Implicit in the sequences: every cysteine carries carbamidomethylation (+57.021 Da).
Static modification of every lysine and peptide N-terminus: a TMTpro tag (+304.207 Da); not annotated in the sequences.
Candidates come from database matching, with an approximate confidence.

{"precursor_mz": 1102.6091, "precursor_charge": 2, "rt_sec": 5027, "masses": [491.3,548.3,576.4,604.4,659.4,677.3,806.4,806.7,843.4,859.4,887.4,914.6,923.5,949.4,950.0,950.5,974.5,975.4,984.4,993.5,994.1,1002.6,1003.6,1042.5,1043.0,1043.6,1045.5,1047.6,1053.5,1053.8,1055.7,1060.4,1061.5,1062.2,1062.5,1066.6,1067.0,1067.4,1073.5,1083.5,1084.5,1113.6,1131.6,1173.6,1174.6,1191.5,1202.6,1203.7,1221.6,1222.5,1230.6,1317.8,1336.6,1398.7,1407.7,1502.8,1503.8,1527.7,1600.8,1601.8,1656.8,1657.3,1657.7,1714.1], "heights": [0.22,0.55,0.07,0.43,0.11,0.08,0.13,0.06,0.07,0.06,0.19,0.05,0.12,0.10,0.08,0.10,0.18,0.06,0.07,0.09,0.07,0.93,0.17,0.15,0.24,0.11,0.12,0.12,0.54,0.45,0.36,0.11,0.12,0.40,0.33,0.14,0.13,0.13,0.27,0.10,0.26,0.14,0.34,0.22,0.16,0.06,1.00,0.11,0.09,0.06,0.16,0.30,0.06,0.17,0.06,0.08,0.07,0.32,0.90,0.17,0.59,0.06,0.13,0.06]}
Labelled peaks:
mz,ion
548.3,y2
677.3,y3
806.4,y4
1002.6,y6
1131.6,y7
1230.6,y8
1317.8,y9
1600.8,y11
1714.1,y12
491.3,b2
604.4,b3
887.4,b5
974.5,b6
1073.5,b7
1202.6,b8
1398.7,b10
1527.7,b11
1656.8,b12
984.4,y6-H2O
1113.6,y7-H2O
576.4,a3
859.4,a5
659.4,y3-H2O or y9 2+
975.4,b6 iso1
1003.6,y6 iso1
1203.7,b8 iso1
1601.8,y11 iso1
Putative IDs:
1) GELPWSVEPVEEPK (confident, 99%)
Modifications: only the fixed ones
Chemical formula: C89[13C]14H160N18[15N]4O30
Precursor error: +0.7 ppm
Share of listed intensity explained: 58%
Backbone bonds with an ion: 9 of 13
Residues the ladder does not order: G1-E2, P4-W5, P9-V10, P13-K14

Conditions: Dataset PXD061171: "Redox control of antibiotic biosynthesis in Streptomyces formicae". Organism: Streptomyces formicae. Recorded for this sample: material: whole-cell biomass; medium: SFM agar; time: 5 days growth. Cleaved with trypsin. Setup: Orbitrap Eclipse, CID. Expect fragment mass errors of up to 0.5 m/z.